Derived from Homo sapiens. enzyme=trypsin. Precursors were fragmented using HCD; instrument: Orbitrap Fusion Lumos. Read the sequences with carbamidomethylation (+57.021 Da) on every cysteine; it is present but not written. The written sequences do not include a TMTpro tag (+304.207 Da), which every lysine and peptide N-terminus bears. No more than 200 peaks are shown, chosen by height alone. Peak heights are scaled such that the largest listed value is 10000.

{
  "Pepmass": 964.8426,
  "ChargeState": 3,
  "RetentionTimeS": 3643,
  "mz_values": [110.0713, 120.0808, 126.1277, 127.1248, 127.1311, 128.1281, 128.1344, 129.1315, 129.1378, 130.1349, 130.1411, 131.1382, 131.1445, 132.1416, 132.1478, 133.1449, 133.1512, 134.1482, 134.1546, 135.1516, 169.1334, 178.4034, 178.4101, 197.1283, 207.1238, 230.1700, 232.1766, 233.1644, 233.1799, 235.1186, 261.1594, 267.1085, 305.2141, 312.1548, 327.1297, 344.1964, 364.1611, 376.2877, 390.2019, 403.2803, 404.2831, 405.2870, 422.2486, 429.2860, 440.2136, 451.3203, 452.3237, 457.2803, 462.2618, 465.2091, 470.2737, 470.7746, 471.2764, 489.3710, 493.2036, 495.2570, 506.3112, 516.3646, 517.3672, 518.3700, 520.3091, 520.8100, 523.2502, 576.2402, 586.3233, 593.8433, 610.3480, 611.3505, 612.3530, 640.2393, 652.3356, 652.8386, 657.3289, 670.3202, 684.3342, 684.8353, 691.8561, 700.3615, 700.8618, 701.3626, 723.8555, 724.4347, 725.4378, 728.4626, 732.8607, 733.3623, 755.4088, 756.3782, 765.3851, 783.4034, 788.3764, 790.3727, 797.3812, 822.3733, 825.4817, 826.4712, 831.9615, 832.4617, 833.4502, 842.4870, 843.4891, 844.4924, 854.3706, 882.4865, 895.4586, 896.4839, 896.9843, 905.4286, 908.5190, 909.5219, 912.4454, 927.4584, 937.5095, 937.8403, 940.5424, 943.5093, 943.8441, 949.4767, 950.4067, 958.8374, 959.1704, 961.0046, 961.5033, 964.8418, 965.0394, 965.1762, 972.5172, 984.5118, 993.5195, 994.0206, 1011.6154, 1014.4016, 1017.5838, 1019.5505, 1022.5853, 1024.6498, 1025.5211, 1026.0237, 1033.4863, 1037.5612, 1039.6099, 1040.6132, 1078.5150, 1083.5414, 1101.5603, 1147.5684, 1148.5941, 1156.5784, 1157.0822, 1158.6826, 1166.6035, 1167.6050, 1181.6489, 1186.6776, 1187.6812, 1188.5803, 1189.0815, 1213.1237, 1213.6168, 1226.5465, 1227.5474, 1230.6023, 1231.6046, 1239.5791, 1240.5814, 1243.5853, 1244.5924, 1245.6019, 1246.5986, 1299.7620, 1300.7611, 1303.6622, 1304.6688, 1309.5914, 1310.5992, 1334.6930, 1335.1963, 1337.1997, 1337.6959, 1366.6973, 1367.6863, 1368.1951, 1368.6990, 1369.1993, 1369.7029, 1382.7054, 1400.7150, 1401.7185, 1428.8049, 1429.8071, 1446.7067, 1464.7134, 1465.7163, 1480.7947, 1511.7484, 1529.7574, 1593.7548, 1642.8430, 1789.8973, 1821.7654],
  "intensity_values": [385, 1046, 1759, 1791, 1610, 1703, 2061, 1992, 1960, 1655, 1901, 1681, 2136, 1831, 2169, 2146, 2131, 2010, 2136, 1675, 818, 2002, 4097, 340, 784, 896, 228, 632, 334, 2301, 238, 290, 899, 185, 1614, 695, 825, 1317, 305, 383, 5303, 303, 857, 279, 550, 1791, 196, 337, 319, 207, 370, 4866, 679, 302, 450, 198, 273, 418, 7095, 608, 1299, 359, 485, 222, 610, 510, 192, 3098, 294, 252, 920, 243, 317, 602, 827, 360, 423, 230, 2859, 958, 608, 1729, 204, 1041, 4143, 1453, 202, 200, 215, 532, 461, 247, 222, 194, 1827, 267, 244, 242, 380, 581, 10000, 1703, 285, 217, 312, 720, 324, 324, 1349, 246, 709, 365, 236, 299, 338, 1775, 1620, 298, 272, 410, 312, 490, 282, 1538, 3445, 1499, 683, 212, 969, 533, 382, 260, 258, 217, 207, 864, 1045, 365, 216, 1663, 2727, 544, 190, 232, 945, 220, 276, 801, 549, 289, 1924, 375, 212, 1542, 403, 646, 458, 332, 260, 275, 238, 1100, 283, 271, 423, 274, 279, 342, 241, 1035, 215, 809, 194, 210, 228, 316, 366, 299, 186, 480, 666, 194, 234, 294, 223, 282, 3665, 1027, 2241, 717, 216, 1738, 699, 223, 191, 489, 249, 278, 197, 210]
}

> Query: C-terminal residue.
Lysine, written K.

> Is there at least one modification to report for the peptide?
Yes. What should be reported: oxidation on M15.

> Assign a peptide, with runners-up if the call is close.
1. VLPNDPVFLEPHEEM[Oxidation]TLCK	99%

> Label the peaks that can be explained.
451.3203	y1
611.3505	y2
724.4347	y3
825.4817	y4
972.5172	y5
1101.5603	y6
1230.6023	y7
684.3342	y8²⁺
1464.7134	y9
732.8607	y9²⁺
1593.7548	y10
797.3812	y10²⁺
927.4584	y12²⁺
1025.5211	y14²⁺
1188.5803	y17²⁺
404.2831	b1
517.3672	b2
728.4626	b4
843.4891	b5
940.5424	b6
1039.6099	b7
1186.6776	b8
1299.7620	b9
1428.8049	b10
831.9615	b12²⁺
896.4839	b13²⁺
961.0046	b14²⁺
908.5190	y5-CH4SO
1037.5612	y6-CH4SO
1083.5414	y6-H2O
1166.6035	y7-CH4SO
1303.6622	y8-CH4SO
652.3356	y8-CH4SO²⁺
1400.7150	y9-CH4SO
1446.7067	y9-H2O
700.8618	y9-CH4SO²⁺
723.8555	y9-H2O²⁺
1529.7574	y10-CH4SO
765.3851	y10-CH4SO²⁺
788.3764	y10-H2O²⁺
1642.8430	y11-CH4SO
895.4586	y12-CH4SO²⁺
993.5195	y14-CH4SO²⁺
1156.5784	y17-CH4SO²⁺
1022.5853	b7-NH3
376.2877	a1
489.3710	a2
1011.6154	a7
1158.6826	a8
943.5093	precursor-CH4SO³⁺
958.8374	precursor-H2O³⁺
964.8418	precursor³⁺
169.1334	PV-CO internal
197.1283	PV internal
207.1238	PH-CO internal
233.1644	FL-CO internal
235.1186	PH internal
261.1594	FL internal
267.1085	HE internal
312.1548	DPV internal
327.1297	PND internal
344.1964	PVF internal
364.1611	EPH internal
390.2019	FLE internal
440.2136	LPND internal
457.2803	PVFL internal
493.2036	EPHE internal
523.2502	PNDPV internal
586.3233	PVFLE internal
640.2393	PHEEM[Oxidation] internal
670.3202	PNDPVF internal
110.0713	imm H
120.0808	imm F
305.2141	whole tag
126.1277	reporter
127.1248	reporter
127.1311	reporter
128.1281	reporter
128.1344	reporter
129.1315	reporter
129.1378	reporter
130.1349	reporter
130.1411	reporter
131.1382	reporter
131.1445	reporter
132.1416	reporter
132.1478	reporter
133.1449	reporter
133.1512	reporter
134.1482	reporter
134.1546	reporter
135.1516	reporter
405.2870	b1 iso1
452.3237	y1 iso1
518.3700	b2 iso1
612.3530	y2 iso1
652.8386	y8-CH4SO²⁺ iso1
684.8353	y8²⁺ iso1
701.3626	y9-CH4SO²⁺ iso1
725.4378	y3 iso1
733.3623	y9²⁺ iso1
832.4617	b12²⁺ iso1
844.4924	b5 iso1
896.9843	b13²⁺ iso1
909.5219	y5-CH4SO iso1
943.8441	precursor-CH4SO³⁺ iso1
959.1704	precursor-H2O³⁺ iso1
961.5033	b14²⁺ iso1
965.1762	precursor³⁺ iso1
994.0206	y14-CH4SO²⁺ iso1
1026.0237	y14²⁺ iso1
1040.6132	b7 iso1
1157.0822	y17-CH4SO²⁺ iso1
1167.6050	y7-CH4SO iso1
1187.6812	b8 iso1
1189.0815	y17²⁺ iso1
1231.6046	y7 iso1
1300.7611	b9 iso1
1304.6688	y8-CH4SO iso1
1401.7185	y9-CH4SO iso1
1429.8071	b10 iso1
1465.7163	y9 iso1

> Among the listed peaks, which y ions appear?
y1, y2, y3, y4, y5, y6, y7, y8, y9, y10, y12, y14 and y17.